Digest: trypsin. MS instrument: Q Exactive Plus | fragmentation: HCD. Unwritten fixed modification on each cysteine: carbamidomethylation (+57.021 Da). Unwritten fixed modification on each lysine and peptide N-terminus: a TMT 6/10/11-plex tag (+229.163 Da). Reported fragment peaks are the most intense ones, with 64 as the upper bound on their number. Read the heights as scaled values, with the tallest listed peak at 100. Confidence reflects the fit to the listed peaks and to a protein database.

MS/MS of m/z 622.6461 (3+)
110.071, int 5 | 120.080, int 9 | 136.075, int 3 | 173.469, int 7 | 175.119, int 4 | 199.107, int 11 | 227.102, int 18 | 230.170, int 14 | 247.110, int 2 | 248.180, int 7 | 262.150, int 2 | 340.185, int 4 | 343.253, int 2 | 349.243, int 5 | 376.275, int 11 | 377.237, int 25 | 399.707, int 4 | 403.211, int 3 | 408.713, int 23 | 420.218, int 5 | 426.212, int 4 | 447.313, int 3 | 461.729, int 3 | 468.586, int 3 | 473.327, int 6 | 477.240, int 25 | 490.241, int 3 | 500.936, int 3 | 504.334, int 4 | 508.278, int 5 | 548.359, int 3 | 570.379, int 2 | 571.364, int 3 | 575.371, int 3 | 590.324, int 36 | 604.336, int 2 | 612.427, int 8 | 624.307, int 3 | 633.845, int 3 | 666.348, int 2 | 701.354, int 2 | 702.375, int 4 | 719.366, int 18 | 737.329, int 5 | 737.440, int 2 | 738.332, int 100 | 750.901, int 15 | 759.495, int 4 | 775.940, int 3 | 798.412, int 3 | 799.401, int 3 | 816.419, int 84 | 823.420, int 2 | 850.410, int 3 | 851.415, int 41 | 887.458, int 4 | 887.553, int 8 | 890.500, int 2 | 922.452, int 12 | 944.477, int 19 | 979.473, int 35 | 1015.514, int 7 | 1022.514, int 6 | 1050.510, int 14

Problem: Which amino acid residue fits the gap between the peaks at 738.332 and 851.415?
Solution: A difference of 113.083 is observed; it matches leucine or isoleucine (L/I), residue mass 113.084.

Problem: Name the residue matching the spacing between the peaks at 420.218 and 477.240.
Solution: It works out to 57.022, which fits glycine (G) (residue mass 57.021).

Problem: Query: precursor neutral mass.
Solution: 1864.916 Da, the result of (m/z minus 1.00728) times 3.

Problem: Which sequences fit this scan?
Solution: FMN(deam)DIAGAPELGSTGR
Est. probability: 95%

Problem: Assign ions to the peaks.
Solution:
738.33 → b4
816.42 → y8
851.42 → b5
590.32 → y6
979.47 → b7
377.24 → b1
477.24 → y5
408.71 → y8^2
944.48 → y10
719.37 → y7
227.10 → internal-PE
1050.51 → b8
230.17 → intact tag
922.45 → b6
199.11 → internal-PE-CO
120.08 → imm F
1015.51 → y11
1022.51 → a8
349.24 → a1
420.22 → y4
508.28 → b2
175.12 → y1
887.46 → y9
340.19 → internal-PEL
399.71 → y8-H2O^2
798.41 → y8-H2O
823.42 → a5
701.35 → y7-H2O

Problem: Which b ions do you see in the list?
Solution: b1, b2, b4, b5, b6, b7 and b8.

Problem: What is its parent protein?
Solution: NADH-ubiquinone oxidoreductase 78 kDa subunit, mitochondrial (CTHT_0005960, G0RYA1, Chaetomium thermophilum), residues 197 to 212.

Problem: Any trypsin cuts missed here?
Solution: No, none.